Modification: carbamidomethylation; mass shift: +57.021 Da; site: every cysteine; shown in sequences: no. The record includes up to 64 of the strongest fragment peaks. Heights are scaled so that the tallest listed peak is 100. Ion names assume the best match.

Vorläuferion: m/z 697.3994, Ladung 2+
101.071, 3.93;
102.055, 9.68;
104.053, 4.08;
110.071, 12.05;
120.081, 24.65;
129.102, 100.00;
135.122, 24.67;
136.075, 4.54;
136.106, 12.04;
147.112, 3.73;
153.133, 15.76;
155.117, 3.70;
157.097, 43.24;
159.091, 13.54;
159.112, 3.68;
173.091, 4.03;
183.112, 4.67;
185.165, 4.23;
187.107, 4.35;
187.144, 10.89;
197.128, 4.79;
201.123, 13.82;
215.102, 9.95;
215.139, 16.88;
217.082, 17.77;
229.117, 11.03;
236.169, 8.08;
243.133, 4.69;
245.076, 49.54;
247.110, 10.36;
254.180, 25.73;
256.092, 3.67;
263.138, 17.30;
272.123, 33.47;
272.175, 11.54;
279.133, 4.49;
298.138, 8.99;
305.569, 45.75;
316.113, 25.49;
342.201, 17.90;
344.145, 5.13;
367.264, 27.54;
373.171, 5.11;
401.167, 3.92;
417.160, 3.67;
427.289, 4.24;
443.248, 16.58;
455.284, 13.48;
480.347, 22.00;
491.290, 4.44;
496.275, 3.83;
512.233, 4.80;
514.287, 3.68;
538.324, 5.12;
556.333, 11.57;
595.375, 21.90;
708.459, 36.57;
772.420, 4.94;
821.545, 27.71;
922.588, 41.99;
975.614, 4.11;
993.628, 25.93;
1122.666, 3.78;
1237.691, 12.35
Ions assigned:
a(2)	129.102
int DE	245.076
b(2)	157.097
y(8)	922.588
y(6)	708.459
b(3)	272.123
y(7)	821.545
y(3)	367.264
y(9)	993.628
y(2)	254.180
int DEA	316.113
y(1)-H2O	135.122
y(4)	480.347
y(5)	595.375
int IID	342.201
int DE-CO	217.082
int TI	215.139
int TIID	443.248
y(1)	153.133
int ID-CO	201.123
int IIDI	455.284
y(11)	1237.691
y(1)-NH3	136.106
int ID	229.117
int TI-CO	187.144
int VD	215.102
imm. E	102.055
y(2)-H2O	236.169
int VDE	344.145
a(4)	373.171
int TI-H2O	197.128
int VD-CO	187.107
y(9)-H2O	975.614
int AT	173.091
b(4)	401.167
y(10)	1122.666
int DEAT	417.160
Matches:
#1 GVDEATIIDILTK(+6) (99%)
Calculated mass: 1392.7807 Da
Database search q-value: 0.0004

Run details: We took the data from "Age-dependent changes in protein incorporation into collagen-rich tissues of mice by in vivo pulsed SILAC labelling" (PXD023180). Taxonomy: Mus musculus. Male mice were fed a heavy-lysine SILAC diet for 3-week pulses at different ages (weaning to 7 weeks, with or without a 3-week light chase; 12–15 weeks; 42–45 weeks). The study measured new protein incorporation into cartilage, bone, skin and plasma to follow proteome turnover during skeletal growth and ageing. Recorded for this sample: treatment: pulsed SILAC heavy lysine diet. Cleaved with trypsin. How were the ions fragmented? By HCD.